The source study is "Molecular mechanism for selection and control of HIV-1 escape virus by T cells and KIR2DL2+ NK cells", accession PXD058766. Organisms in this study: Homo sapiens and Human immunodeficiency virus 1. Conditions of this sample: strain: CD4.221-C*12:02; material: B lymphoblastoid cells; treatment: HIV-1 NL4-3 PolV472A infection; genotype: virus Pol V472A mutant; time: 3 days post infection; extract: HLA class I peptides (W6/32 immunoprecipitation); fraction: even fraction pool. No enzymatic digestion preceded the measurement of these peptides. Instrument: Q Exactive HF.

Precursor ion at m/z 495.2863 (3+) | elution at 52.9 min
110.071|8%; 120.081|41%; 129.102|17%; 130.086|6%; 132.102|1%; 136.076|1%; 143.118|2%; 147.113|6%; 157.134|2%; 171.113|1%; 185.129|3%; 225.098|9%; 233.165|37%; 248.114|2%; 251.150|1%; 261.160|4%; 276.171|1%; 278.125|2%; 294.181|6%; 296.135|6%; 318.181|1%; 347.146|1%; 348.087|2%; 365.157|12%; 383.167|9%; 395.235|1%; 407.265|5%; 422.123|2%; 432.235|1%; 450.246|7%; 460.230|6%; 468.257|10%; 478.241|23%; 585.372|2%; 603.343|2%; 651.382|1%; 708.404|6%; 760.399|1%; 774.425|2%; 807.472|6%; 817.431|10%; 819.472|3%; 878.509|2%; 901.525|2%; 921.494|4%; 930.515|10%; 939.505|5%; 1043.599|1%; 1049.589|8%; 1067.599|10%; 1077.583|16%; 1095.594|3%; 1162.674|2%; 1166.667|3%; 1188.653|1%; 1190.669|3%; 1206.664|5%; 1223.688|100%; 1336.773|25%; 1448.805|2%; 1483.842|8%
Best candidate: FIGVKFRNDLFK (confidence 99%)
Modified residues: none
Formula: C72H110N18O16
Monoisotopic mass: 1482.8347 Da
Error: +1.6 ppm
Explained intensity: 66%
Backbone bonds with an ion: 8 of 11
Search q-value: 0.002
Protein match: C-C chemokine receptor type 7 (CCR7, P32248)
Protein positions: 328-339
Organism: Homo sapiens
Observed mass: 1482.837 Da
Residues the ladder does not order: F6-D9
Explained peaks: y(1) +K at 147.113, y(2) +F at 294.181, y(3) +L at 407.265, y(7) at 939.505, y(8) +K at 1067.599, y(9) +V at 1166.667, y(10) +G at 1223.688, y(11) +I at 1336.773, b(2) +FI at 261.160, b(3) +G at 318.181, b(9) at 1077.583, b(10) +L at 1190.669, y(1)-H2O at 129.102, y(1)-NH3 at 130.086, y(2)-H2O at 276.171, y(6)-H2O at 774.425, y(7)-H2O at 921.494, y(8)-H2O at 1049.589, y(10)-NH3 at 1206.664, y(10)-H2O++ at 603.343, a(2) at 233.165, a(10) at 1162.674, precursor at 1483.842, internal IG-CO at 143.118, internal IG at 171.113, imm(F) at 120.081